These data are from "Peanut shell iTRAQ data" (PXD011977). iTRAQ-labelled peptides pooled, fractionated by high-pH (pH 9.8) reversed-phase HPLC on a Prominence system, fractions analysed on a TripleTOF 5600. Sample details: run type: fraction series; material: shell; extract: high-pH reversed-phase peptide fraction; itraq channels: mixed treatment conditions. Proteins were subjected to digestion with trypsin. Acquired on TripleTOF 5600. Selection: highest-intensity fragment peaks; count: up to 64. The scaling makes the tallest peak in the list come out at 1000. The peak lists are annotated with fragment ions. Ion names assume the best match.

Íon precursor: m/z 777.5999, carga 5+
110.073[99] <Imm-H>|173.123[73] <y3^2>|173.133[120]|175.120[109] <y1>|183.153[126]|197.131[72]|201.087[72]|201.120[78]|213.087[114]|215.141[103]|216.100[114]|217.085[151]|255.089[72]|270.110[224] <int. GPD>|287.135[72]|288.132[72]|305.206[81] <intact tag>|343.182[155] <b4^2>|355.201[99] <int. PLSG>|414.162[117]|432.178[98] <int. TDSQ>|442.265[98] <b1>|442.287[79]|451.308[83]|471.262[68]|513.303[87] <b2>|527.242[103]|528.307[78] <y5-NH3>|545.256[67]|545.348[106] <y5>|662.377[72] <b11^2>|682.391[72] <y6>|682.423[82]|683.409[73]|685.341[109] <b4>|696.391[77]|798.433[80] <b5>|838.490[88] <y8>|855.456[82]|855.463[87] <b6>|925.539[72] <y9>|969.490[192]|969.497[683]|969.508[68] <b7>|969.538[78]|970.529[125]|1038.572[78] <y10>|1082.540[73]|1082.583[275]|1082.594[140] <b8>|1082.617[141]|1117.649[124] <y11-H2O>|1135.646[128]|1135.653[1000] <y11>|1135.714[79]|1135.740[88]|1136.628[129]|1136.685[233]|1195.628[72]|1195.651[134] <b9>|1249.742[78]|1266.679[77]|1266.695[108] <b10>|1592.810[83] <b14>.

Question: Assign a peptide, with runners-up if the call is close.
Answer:
#1 [iTRAQ8plex]-HAGDLGNILAGPDGVAEISITDSQIPLSGVHSILGR (confidence 99%)